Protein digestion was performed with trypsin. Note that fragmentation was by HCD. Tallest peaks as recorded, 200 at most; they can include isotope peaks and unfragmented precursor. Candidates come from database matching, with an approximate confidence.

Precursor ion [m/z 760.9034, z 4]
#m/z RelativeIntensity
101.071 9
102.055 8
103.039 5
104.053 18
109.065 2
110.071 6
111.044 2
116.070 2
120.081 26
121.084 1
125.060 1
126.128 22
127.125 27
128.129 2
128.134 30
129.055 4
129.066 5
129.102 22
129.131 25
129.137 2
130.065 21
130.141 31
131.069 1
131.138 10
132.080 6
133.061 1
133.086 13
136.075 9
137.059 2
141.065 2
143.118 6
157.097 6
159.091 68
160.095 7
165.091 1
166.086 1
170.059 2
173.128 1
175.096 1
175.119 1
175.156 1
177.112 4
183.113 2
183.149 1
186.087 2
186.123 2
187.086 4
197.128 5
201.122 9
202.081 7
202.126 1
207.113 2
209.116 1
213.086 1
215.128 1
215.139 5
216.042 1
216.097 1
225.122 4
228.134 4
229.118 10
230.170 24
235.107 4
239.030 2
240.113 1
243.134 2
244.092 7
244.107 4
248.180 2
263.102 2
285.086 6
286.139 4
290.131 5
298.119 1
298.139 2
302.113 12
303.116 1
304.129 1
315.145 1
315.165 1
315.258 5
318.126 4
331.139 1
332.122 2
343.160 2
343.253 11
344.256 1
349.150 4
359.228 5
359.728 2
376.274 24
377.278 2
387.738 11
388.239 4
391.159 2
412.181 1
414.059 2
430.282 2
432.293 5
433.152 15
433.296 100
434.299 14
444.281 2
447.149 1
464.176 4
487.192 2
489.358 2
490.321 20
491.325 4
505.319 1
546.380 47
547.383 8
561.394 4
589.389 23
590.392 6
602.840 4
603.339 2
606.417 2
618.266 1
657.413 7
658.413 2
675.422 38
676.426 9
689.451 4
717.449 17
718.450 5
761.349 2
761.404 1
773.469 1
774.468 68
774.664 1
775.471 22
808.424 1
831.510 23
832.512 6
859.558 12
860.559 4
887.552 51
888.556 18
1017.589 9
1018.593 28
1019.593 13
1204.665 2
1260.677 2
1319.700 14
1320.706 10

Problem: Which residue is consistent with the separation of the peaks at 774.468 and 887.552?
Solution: A residue mass of 113.084, that of leucine or isoleucine (L/I), matches the observed gap of 113.084.

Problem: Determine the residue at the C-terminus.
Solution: Residue: lysine (K).

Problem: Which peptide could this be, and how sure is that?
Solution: [TMT6plex]-IFVQGIMWDINSFDQWGVELGK[TMT6plex]
Probability: 99%

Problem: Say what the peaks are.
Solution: 376.274 [y1], 433.296 [y2], 546.380 [y3], 675.422 [y4], 831.510 [y6], 1017.589 [y7], 1260.677 [y9], 343.253 [b1], 490.321 [b2], 589.389 [b3], 717.449 [b4], 774.468 [b5], 887.552 [b6], 1018.593 [b7], 1204.665 [b8], 1319.700 [b9], 657.413 [y4-H2O], 315.258 [a1], 561.394 [a3], 689.451 [a4], 859.558 [a6], 129.102 [int GV-CO], 157.097 [int GV], 186.087 [int QG], 201.122 [int DI-CO], 202.081 [int NS], 207.113 [int SF-CO], 215.139 [int EL-CO], 216.097 [int DQ-CO], 225.122 [int EL-H2O], 228.134 [int VQ], 229.118 [int DI], 235.107 [int SF], 243.134 [int EL], 244.092 [int DQ], 244.107 [int WG], 263.102 [int FD], 286.139 [int GVE], 290.131 [int MW-CO], 302.113 [int WD], 315.145 [int QW], 315.165 [int INS], 318.126 [int MW], 331.139 [int NSF-H2O], 343.160 [int DIN], 349.150 [int NSF], 391.159 [int FDQ], 433.152 [int MWD], 464.176 [int NSFD], 487.192 [int DQWG], 101.071 [imm. Q], 102.055 [imm. E], 104.053 [imm. M], 120.081 [imm. F], 159.091 [imm. W], 230.170 [cleaved tag], 126.128 [tag reporter], 127.125 [tag reporter], 128.129 [tag reporter], 128.134 [tag reporter], 129.131 [tag reporter], 129.137 [tag reporter], 130.141 [tag reporter], 131.138 [tag reporter], 121.084 [imm. F M+1], 160.095 [imm. W M+1], 202.126 [int DI-CO M+1], 303.116 [int WD M+1], 344.256 [b1 M+1], 377.278 [y1 M+1], 434.299 [y2 M+1], 491.325 [b2 M+1], 547.383 [y3 M+1], 590.392 [b3 M+1], 658.413 [y4-H2O M+1], 676.426 [y4 M+1], 718.450 [b4 M+1], 775.471 [b5 M+1], 832.512 [y6 M+1], 860.559 [a6 M+1], 888.556 [b6 M+1], 1019.593 [b7 M+1], 1320.706 [b9 M+1]

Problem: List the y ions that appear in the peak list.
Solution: y1, y2, y3, y4, y6, y7 and y9.

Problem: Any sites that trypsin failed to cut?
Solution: None.

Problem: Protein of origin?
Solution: Glucose-6-phosphate isomerase (Gpi, P06745), residues 498 to 519.